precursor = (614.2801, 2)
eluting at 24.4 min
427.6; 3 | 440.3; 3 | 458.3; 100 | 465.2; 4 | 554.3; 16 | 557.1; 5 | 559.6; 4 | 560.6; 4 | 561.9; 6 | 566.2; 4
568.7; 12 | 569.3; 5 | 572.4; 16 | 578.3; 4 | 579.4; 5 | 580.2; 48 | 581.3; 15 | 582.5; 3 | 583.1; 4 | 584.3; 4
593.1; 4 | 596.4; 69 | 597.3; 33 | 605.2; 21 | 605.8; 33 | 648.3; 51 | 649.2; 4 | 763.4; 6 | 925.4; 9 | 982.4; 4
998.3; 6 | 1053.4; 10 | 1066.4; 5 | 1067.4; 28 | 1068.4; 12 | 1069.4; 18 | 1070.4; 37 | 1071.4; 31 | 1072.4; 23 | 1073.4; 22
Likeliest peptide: (tmtpro)-C(cam)DNC(cam)AGAR
Confidence in the match: almost certain
Runners-up: nothing close
PTMs: a TMTpro tag on the N-terminus, carbamidomethylation on C1 and carbamidomethylation on C4
Molecular formula: C40[13C]7H79N15[15N]2O17S2
Monoisotopic mass: 1226.5457 Da
Precursor error: -0.0 ppm
Explained intensity: 27%
Bond coverage: 5 of 7
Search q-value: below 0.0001
Taxon: Streptomyces formicae
Precursor neutral mass: 1226.546 Da
Order not shown by the fragments: N3-A5
Fragment annotation:
465.2  b1
580.2  b2
581.3  b2 13C
605.8  p-H2O++
648.3  y6
649.2  y6 13C
763.4  y7
925.4  b5
982.4  b6
1053.4  b7

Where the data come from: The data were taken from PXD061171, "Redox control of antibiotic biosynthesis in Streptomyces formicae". The analysed material came from Streptomyces formicae. Experimental condition: material: whole-cell biomass; medium: SFM agar; time: 5 days growth. Enzyme: trypsin. Fragmentation by CID; spectra measured on Orbitrap Eclipse. MS2 resolution: low (0.5 m/z tolerance).